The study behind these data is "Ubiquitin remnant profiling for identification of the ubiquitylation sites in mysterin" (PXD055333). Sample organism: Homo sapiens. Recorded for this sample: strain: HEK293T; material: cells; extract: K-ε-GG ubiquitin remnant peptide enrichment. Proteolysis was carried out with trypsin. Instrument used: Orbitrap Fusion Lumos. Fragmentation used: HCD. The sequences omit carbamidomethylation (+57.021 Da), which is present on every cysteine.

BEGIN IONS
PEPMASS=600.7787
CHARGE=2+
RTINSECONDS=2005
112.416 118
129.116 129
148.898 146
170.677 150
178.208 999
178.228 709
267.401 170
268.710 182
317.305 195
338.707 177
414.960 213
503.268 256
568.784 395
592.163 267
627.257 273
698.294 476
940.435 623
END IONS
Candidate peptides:
  LM[Oxidation]K[GG]AYCER | 90%
Chemical formula: C49H81N15O16S2
Intensity explained: 37%
Bond coverage: 3 of 7
Neutral mass: 1199.543 Da
Interpreted peaks:
- y6, 940.435
- y5, 698.294
- prec-CH4SO 2+, 568.784
- y4, 627.257
- b3, 503.268